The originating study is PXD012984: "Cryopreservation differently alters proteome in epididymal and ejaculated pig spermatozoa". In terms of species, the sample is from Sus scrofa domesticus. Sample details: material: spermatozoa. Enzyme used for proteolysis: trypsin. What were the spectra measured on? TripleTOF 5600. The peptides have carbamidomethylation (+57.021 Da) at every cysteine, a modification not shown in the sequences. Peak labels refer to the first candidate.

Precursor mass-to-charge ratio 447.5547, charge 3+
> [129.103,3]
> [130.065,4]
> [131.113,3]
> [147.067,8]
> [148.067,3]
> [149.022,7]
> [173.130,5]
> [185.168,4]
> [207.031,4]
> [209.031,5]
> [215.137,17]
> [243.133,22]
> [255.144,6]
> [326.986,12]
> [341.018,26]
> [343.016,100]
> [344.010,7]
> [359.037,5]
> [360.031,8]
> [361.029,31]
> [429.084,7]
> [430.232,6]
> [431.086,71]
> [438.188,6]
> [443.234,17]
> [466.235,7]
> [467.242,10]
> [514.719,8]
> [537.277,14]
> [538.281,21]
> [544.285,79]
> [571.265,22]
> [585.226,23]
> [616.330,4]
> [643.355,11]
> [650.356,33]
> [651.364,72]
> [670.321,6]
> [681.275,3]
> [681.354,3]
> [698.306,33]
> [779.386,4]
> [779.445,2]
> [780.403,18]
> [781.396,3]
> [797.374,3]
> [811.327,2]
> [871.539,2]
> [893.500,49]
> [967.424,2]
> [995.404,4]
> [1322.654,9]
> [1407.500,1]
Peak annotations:
255.144	y2-NH3
438.188	b3
443.234	y4
544.285	y5
585.226	b4
643.355	y6
681.275	b5-NH3
698.306	b5
797.374	b6
Best hit: NHWM(ox)LVTGNPR (99%)
Molecular formula: C58H89N19O16S
Explained intensity: 22%
Backbone bonds with an ion: 5 of 10
Source protein: Cilia and flagella associated protein 161 (CFAP161, A0A8D0NDY1)
Stretches of unproven order: N1-W3, G8-R11